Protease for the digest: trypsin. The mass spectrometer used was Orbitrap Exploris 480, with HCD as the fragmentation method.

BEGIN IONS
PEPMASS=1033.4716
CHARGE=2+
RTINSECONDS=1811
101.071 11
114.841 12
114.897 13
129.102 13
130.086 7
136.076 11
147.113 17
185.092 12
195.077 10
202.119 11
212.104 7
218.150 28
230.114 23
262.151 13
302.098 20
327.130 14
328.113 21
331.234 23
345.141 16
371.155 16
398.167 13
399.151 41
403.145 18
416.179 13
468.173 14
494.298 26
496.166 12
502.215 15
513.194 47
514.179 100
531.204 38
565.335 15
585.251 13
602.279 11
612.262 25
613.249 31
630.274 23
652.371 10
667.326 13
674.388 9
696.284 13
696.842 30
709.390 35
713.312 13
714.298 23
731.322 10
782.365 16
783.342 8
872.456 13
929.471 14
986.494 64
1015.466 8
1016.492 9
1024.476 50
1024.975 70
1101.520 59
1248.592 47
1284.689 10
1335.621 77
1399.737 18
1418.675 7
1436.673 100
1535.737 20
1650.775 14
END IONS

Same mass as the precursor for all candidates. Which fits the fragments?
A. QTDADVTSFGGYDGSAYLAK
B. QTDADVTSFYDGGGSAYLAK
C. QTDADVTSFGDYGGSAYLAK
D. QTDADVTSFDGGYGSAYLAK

D, QTDADVTSFDGGYGSAYLAK. Ion matches (b and y): 19 for A, 19 for B, 20 for C and 22 for D.

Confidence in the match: 0.99
Identified fragments: 101.071 (a1), 129.102 (y1-18), 130.086 (y1-17), 136.076 (Y immonium), 147.113 (y1), 202.119 (a2), 212.104 (b2-18), 218.150 (y2), 230.114 (b2), 302.098 (internal DAD), 327.130 (b3-18), 328.113 (b3-17), 331.234 (y3), 345.141 (b3), 398.167 (b4-18), 399.151 (b4-17), 403.145 (internal TDAD), 416.179 (b4), 494.298 (y4), 513.194 (b5-18), 514.179 (b5-17), 531.204 (b5), 565.335 (y5), 602.279 (a6), 612.262 (b6-18), 613.249 (b6-17), 630.274 (b6), 652.371 (y6), 709.390 (y7), 713.312 (b7-18), 714.298 (b7-17), 731.322 (b7), 872.456 (y8), 929.471 (y9), 986.494 (y10), 1024.476 (parent-18(2+)), 1024.975 (parent-18(2+) iso1), 1101.520 (y11), 1248.592 (y12), 1335.621 (y13), 1436.673 (y14), 1535.737 (y15), 1650.775 (y16)